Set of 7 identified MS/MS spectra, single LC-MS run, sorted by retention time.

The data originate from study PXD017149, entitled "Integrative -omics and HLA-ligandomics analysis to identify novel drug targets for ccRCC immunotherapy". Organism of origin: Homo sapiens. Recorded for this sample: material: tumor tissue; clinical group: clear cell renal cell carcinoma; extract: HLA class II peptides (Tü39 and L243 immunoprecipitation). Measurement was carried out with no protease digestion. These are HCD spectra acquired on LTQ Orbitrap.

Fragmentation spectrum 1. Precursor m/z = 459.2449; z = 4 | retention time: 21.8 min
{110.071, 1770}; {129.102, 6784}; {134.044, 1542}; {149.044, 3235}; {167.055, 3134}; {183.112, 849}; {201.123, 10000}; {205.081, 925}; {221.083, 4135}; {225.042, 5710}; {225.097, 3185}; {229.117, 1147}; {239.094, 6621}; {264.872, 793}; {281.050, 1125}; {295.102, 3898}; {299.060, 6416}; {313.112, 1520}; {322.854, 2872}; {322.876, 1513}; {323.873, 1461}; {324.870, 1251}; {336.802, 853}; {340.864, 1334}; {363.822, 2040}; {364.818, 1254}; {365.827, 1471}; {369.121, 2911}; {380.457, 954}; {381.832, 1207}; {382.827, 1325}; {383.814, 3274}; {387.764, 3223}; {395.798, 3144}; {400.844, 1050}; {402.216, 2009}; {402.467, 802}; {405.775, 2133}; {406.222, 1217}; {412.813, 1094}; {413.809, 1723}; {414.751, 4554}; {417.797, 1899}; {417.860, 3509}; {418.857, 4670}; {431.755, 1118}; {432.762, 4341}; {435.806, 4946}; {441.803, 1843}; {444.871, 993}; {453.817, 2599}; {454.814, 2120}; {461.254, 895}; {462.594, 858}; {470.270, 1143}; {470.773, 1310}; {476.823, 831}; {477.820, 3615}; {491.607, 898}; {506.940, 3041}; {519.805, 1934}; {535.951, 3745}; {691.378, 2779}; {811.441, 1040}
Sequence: DLSHGSAQVKGHGKKVAD, probable, 90%
Labelled peaks:
{110.071, 1770} H immonium; {129.102, 6784} ?; {134.044, 1542} y1; {149.044, 3235} ?; {167.055, 3134} ?; {183.112, 849} ?; {201.123, 10000} a2; {205.081, 925} y2; {221.083, 4135} ?; {225.042, 5710} ?; {225.097, 3185} ?; {229.117, 1147} b2; {239.094, 6621} ?; {264.872, 793} ?; {281.050, 1125} ?; {295.102, 3898} ?; {299.060, 6416} ?; {313.112, 1520} ?; {322.854, 2872} ?; {322.876, 1513} ?; {323.873, 1461} ?; {324.870, 1251} ?; {336.802, 853} ?; {340.864, 1334} ?; {363.822, 2040} ?; {364.818, 1254} ?; {365.827, 1471} ?; {369.121, 2911} ?; {380.457, 954} y15 4+; {381.832, 1207} ?; {382.827, 1325} ?; {383.814, 3274} ?; {387.764, 3223} ?; {395.798, 3144} ?; {400.844, 1050} ?; {402.216, 2009} y16 4+; {402.467, 802} y16 4+ M+1; {405.775, 2133} ?; {406.222, 1217} y8 2+; {412.813, 1094} ?; {413.809, 1723} ?; {414.751, 4554} ?; {417.797, 1899} ?; {417.860, 3509} ?; {418.857, 4670} ?; {431.755, 1118} ?; {432.762, 4341} ?; {435.806, 4946} ?; {441.803, 1843} ?; {444.871, 993} ?; {453.817, 2599} ?; {454.814, 2120} ?; {461.254, 895} y14 3+; {462.594, 858} ?; {470.270, 1143} y9 2+; {470.773, 1310} y9 2+ M+1; {476.823, 831} ?; {477.820, 3615} ?; {491.607, 898} ?; {506.940, 3041} y15 3+; {519.805, 1934} y10 2+; {535.951, 3745} y16 3+; {691.378, 2779} y14 2+; {811.441, 1040} y8

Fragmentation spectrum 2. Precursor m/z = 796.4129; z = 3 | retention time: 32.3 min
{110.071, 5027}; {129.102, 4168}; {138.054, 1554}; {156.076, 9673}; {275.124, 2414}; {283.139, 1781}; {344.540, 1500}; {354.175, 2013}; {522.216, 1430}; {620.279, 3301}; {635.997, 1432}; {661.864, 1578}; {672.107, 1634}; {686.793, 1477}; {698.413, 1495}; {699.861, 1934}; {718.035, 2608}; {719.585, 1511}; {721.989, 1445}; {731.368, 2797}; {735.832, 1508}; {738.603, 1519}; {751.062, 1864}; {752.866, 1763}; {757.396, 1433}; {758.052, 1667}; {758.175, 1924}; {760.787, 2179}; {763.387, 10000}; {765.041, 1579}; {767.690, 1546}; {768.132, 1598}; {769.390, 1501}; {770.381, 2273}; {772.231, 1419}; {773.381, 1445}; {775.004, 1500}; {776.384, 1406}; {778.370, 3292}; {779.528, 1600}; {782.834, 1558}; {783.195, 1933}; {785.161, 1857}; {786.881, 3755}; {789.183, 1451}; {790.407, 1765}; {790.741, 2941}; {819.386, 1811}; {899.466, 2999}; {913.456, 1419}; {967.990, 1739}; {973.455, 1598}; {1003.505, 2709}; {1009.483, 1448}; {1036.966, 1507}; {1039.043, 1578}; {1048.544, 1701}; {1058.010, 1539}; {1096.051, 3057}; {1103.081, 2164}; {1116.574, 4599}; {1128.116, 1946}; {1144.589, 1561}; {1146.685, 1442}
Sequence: VPGQAHAQVTWHKRGGSLPSHH, probable, 90%
Labelled peaks:
{110.071, 5027} H immonium; {129.102, 4168} ?; {138.054, 1554} ?; {156.076, 9673} y1; {275.124, 2414} y2-H2O; {283.139, 1781} internal PGQ; {344.540, 1500} ?; {354.175, 2013} internal PGQA; {522.216, 1430} ?; {620.279, 3301} ?; {635.997, 1432} ?; {661.864, 1578} ?; {672.107, 1634} ?; {686.793, 1477} ?; {698.413, 1495} ?; {699.861, 1934} y12 2+; {718.035, 2608} ?; {719.585, 1511} ?; {721.989, 1445} ?; {731.368, 2797} ?; {735.832, 1508} ?; {738.603, 1519} ?; {751.062, 1864} ?; {752.866, 1763} ?; {757.396, 1433} ?; {758.052, 1667} ?; {758.175, 1924} ?; {760.787, 2179} ?; {763.387, 10000} y21 3+; {765.041, 1579} ?; {767.690, 1546} ?; {768.132, 1598} ?; {769.390, 1501} ?; {770.381, 2273} ?; {772.231, 1419} ?; {773.381, 1445} ?; {775.004, 1500} ?; {776.384, 1406} ?; {778.370, 3292} ?; {779.528, 1600} ?; {782.834, 1558} ?; {783.195, 1933} ?; {785.161, 1857} ?; {786.881, 3755} ?; {789.183, 1451} ?; {790.407, 1765} p-H2O 3+; {790.741, 2941} p-NH3 3+; {819.386, 1811} ?; {899.466, 2999} b17 2+; {913.456, 1419} ?; {967.990, 1739} y17 2+; {973.455, 1598} ?; {1003.505, 2709} y18 2+; {1009.483, 1448} ?; {1036.966, 1507} ?; {1039.043, 1578} b20-H2O 2+; {1048.544, 1701} ?; {1058.010, 1539} ?; {1096.051, 3057} y20 2+; {1103.081, 2164} ?; {1116.574, 4599} b21 2+; {1128.116, 1946} ?; {1144.589, 1561} y21 2+; {1146.685, 1442} ?

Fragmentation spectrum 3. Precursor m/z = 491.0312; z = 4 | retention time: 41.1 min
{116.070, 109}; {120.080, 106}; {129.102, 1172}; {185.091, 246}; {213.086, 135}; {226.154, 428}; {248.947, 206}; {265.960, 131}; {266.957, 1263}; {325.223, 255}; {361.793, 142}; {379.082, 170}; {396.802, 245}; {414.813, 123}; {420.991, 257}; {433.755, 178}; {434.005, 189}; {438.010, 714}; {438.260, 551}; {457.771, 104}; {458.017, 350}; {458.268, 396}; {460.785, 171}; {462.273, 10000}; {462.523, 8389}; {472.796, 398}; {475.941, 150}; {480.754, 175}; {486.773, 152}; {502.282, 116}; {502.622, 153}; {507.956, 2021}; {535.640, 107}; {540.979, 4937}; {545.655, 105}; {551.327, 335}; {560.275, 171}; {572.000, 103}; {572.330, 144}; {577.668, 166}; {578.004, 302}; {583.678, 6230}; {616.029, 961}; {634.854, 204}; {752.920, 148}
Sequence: DPKVPRAGTLPLRSSRNP, probable, 90%
Labelled peaks:
{116.070, 109} y1; {120.080, 106} ?; {129.102, 1172} ?; {185.091, 246} a2; {213.086, 135} b2; {226.154, 428} ?; {248.947, 206} ?; {265.960, 131} ?; {266.957, 1263} ?; {325.223, 255} internal PKV; {361.793, 142} ?; {379.082, 170} ?; {396.802, 245} ?; {414.813, 123} ?; {420.991, 257} ?; {433.755, 178} ?; {434.005, 189} ?; {438.010, 714} y16 4+; {438.260, 551} y16 4+ M+1; {457.771, 104} ?; {458.017, 350} ?; {458.268, 396} ?; {460.785, 171} ?; {462.273, 10000} y17 4+; {462.523, 8389} y17 4+ M+1; {472.796, 398} ?; {475.941, 150} ?; {480.754, 175} ?; {486.773, 152} p-NH3 4+; {502.282, 116} ?; {502.622, 153} ?; {507.956, 2021} y14 3+; {535.640, 107} ?; {540.979, 4937} y15 3+; {545.655, 105} ?; {551.327, 335} ?; {560.275, 171} y5; {572.000, 103} ?; {572.330, 144} ?; {577.668, 166} ?; {578.004, 302} b16 3+; {583.678, 6230} y16 3+; {616.029, 961} ?; {634.854, 204} y12 2+; {752.920, 148} y14-NH3 2+

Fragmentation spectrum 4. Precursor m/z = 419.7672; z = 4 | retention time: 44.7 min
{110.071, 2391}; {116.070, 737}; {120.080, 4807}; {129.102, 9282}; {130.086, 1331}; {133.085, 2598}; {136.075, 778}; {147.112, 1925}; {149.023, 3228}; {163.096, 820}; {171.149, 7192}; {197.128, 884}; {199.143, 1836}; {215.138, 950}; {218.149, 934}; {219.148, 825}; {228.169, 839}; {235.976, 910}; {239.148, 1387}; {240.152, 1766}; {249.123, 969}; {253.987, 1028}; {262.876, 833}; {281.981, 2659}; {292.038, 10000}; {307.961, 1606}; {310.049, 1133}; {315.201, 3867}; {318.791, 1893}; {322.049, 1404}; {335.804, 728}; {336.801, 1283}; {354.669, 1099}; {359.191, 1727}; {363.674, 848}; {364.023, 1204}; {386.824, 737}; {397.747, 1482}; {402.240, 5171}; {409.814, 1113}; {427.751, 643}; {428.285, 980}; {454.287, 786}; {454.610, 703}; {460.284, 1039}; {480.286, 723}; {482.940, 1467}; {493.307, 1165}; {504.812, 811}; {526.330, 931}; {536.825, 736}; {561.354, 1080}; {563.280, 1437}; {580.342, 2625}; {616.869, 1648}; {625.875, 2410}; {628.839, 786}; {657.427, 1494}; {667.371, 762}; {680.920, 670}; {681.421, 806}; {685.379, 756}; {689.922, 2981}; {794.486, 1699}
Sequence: VVVKEITIHTKLPAK, confident, 99%
Labelled peaks:
{110.071, 2391} H immonium; {116.070, 737} ?; {120.080, 4807} ?; {129.102, 9282} y1-H2O; {130.086, 1331} y1-NH3; {133.085, 2598} ?; {136.075, 778} ?; {147.112, 1925} y1; {149.023, 3228} ?; {163.096, 820} ?; {171.149, 7192} a2; {197.128, 884} ?; {199.143, 1836} b2; {215.138, 950} ?; {218.149, 934} y2; {219.148, 825} ?; {228.169, 839} ?; {235.976, 910} ?; {239.148, 1387} ?; {240.152, 1766} ?; {249.123, 969} ?; {253.987, 1028} ?; {262.876, 833} ?; {281.981, 2659} ?; {292.038, 10000} ?; {307.961, 1606} ?; {310.049, 1133} ?; {315.201, 3867} y3; {318.791, 1893} ?; {322.049, 1404} ?; {335.804, 728} ?; {336.801, 1283} ?; {354.669, 1099} ?; {359.191, 1727} ?; {363.674, 848} ?; {364.023, 1204} ?; {386.824, 737} ?; {397.747, 1482} y7 2+; {402.240, 5171} ?; {409.814, 1113} ?; {427.751, 643} ?; {428.285, 980} y4; {454.287, 786} y8 2+; {454.610, 703} ?; {460.284, 1039} y12 3+; {480.286, 723} ?; {482.940, 1467} ?; {493.307, 1165} y13 3+; {504.812, 811} y9 2+; {526.330, 931} y14 3+; {536.825, 736} ?; {561.354, 1080} y10 2+; {563.280, 1437} ?; {580.342, 2625} ?; {616.869, 1648} y11-H2O 2+; {625.875, 2410} y11 2+; {628.839, 786} ?; {657.427, 1494} y6; {667.371, 762} ?; {680.920, 670} y12-H2O 2+; {681.421, 806} b12 2+; {685.379, 756} ?; {689.922, 2981} y12 2+; {794.486, 1699} y7

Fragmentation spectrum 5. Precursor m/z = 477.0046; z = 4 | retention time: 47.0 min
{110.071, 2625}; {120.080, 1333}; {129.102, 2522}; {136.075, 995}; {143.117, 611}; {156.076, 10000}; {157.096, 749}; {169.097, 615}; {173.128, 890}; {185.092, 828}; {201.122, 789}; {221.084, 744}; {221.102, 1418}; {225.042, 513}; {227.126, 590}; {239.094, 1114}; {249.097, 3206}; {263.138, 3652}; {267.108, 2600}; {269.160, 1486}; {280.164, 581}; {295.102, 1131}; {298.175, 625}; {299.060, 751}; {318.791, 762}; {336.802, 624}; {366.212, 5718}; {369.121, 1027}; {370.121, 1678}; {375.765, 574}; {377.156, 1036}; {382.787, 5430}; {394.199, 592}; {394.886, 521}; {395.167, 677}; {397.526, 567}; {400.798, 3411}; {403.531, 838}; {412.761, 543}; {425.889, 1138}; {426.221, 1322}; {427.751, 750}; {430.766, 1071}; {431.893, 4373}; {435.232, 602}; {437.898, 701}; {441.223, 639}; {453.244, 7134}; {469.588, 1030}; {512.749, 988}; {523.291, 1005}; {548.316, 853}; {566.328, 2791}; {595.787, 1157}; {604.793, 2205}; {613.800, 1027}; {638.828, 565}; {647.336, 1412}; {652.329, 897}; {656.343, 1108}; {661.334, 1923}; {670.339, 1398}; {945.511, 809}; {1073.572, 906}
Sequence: EHQSFRKEPSLLSPLH, confident, 99%
Labelled peaks:
{110.071, 2625} H immonium; {120.080, 1333} F immonium; {129.102, 2522} ?; {136.075, 995} ?; {143.117, 611} ?; {156.076, 10000} y1; {157.096, 749} internal PS-CO; {169.097, 615} ?; {173.128, 890} internal SL-CO; {185.092, 828} internal PS; {201.122, 789} internal SL; {221.084, 744} ?; {221.102, 1418} ?; {225.042, 513} ?; {227.126, 590} y4 2+; {239.094, 1114} ?; {249.097, 3206} b2-H2O; {263.138, 3652} ?; {267.108, 2600} b2; {269.160, 1486} y2; {280.164, 581} internal PSL-H2O; {295.102, 1131} ?; {298.175, 625} internal PSL; {299.060, 751} ?; {318.791, 762} ?; {336.802, 624} ?; {366.212, 5718} y3; {369.121, 1027} ?; {370.121, 1678} ?; {375.765, 574} ?; {377.156, 1036} b3-H2O; {382.787, 5430} ?; {394.199, 592} ?; {394.886, 521} ?; {395.167, 677} b3; {397.526, 567} ?; {400.798, 3411} ?; {403.531, 838} ?; {412.761, 543} ?; {425.889, 1138} ?; {426.221, 1322} ?; {427.751, 750} ?; {430.766, 1071} ?; {431.893, 4373} ?; {435.232, 602} y4-H2O; {437.898, 701} ?; {441.223, 639} ?; {453.244, 7134} y4; {469.588, 1030} ?; {512.749, 988} b8-H2O 2+; {523.291, 1005} ?; {548.316, 853} y5-H2O; {566.328, 2791} y5; {595.787, 1157} ?; {604.793, 2205} b10-H2O 2+; {613.800, 1027} b10 2+; {638.828, 565} ?; {647.336, 1412} ?; {652.329, 897} ?; {656.343, 1108} ?; {661.334, 1923} b11-H2O 2+; {670.339, 1398} b11 2+; {945.511, 809} ?; {1073.572, 906} ?

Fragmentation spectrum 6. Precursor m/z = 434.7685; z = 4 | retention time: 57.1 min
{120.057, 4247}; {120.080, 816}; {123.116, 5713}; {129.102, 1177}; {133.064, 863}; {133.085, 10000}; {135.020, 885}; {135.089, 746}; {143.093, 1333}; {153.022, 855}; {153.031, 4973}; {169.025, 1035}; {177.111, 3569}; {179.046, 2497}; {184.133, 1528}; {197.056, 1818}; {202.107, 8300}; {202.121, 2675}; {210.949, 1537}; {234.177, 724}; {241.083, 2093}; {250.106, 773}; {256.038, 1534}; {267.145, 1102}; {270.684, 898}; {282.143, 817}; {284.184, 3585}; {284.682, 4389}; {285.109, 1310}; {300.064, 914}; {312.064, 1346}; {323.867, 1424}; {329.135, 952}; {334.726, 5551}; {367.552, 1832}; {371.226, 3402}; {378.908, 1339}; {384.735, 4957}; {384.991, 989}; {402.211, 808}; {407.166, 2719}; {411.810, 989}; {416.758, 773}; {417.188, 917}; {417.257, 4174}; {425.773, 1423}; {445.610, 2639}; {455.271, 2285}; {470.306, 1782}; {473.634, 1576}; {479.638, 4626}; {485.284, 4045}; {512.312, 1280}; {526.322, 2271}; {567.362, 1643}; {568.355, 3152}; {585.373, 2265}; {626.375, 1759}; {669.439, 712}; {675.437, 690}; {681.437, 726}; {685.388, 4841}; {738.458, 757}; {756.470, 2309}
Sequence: IRGQILSKLRLASPPS, probable, 90%
Labelled peaks:
{120.057, 4247} ?; {120.080, 816} ?; {123.116, 5713} ?; {129.102, 1177} ?; {133.064, 863} ?; {133.085, 10000} ?; {135.020, 885} ?; {135.089, 746} ?; {143.093, 1333} ?; {153.022, 855} ?; {153.031, 4973} ?; {169.025, 1035} ?; {177.111, 3569} ?; {179.046, 2497} ?; {184.133, 1528} ?; {197.056, 1818} ?; {202.107, 8300} ?; {202.121, 2675} ?; {210.949, 1537} ?; {234.177, 724} ?; {241.083, 2093} ?; {250.106, 773} ?; {256.038, 1534} ?; {267.145, 1102} ?; {270.684, 898} ?; {282.143, 817} y3-H2O; {284.184, 3585} ?; {284.682, 4389} b5 2+; {285.109, 1310} ?; {300.064, 914} ?; {312.064, 1346} ?; {323.867, 1424} ?; {329.135, 952} ?; {334.726, 5551} ?; {367.552, 1832} ?; {371.226, 3402} ?; {378.908, 1339} ?; {384.735, 4957} b7 2+; {384.991, 989} ?; {402.211, 808} ?; {407.166, 2719} ?; {411.810, 989} ?; {416.758, 773} ?; {417.188, 917} ?; {417.257, 4174} ?; {425.773, 1423} ?; {445.610, 2639} ?; {455.271, 2285} b4; {470.306, 1782} ?; {473.634, 1576} ?; {479.638, 4626} b13 3+; {485.284, 4045} ?; {512.312, 1280} ?; {526.322, 2271} ?; {567.362, 1643} ?; {568.355, 3152} b5; {585.373, 2265} ?; {626.375, 1759} ?; {669.439, 712} ?; {675.437, 690} b12 2+; {681.437, 726} b6; {685.388, 4841} ?; {738.458, 757} ?; {756.470, 2309} ?

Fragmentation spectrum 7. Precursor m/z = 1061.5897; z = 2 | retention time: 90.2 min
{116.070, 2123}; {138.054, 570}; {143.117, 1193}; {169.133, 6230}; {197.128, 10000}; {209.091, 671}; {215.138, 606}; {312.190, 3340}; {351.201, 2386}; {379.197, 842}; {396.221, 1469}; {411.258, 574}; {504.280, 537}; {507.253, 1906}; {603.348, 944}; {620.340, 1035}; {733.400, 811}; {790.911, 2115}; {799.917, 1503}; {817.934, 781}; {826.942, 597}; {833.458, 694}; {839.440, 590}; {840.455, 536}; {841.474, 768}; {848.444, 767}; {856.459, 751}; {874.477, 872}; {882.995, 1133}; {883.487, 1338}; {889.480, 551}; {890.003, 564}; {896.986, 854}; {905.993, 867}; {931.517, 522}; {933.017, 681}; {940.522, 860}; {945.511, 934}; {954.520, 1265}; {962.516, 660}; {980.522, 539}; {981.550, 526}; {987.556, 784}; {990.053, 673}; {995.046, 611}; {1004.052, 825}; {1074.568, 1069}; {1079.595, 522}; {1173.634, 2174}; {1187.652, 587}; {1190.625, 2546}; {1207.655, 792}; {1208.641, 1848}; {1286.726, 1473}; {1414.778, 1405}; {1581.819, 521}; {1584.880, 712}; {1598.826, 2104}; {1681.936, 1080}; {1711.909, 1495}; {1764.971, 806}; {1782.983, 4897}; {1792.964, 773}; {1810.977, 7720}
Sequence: EPGLQIWRVEKFDLVPVP, probable, 90%
Labelled peaks:
{116.070, 2123} y1; {138.054, 570} ?; {143.117, 1193} ?; {169.133, 6230} ?; {197.128, 10000} y2-H2O; {209.091, 671} b2-H2O; {215.138, 606} y2; {312.190, 3340} y3; {351.201, 2386} ?; {379.197, 842} b4-H2O; {396.221, 1469} internal PGLQ; {411.258, 574} y4; {504.280, 537} internal VEKF; {507.253, 1906} b5-H2O; {603.348, 944} ?; {620.340, 1035} b6-H2O; {733.400, 811} b12-H2O 2+; {790.911, 2115} b13-H2O 2+; {799.917, 1503} b13 2+; {817.934, 781} ?; {826.942, 597} ?; {833.458, 694} ?; {839.440, 590} ?; {840.455, 536} ?; {841.474, 768} ?; {848.444, 767} ?; {856.459, 751} b14 2+; {874.477, 872} ?; {882.995, 1133} ?; {883.487, 1338} ?; {889.480, 551} ?; {890.003, 564} ?; {896.986, 854} b15-H2O 2+; {905.993, 867} b15 2+; {931.517, 522} ?; {933.017, 681} ?; {940.522, 860} ?; {945.511, 934} b16-H2O 2+; {954.520, 1265} b16 2+; {962.516, 660} b8-H2O; {980.522, 539} b8; {981.550, 526} ?; {987.556, 784} ?; {990.053, 673} ?; {995.046, 611} b17-H2O 2+; {1004.052, 825} b17 2+; {1074.568, 1069} ?; {1079.595, 522} b9; {1173.634, 2174} ?; {1187.652, 587} ?; {1190.625, 2546} b10-H2O; {1207.655, 792} ?; {1208.641, 1848} b10; {1286.726, 1473} ?; {1414.778, 1405} ?; {1581.819, 521} ?; {1584.880, 712} ?; {1598.826, 2104} b13; {1681.936, 1080} ?; {1711.909, 1495} b14; {1764.971, 806} ?; {1782.983, 4897} a15; {1792.964, 773} b15-H2O; {1810.977, 7720} b15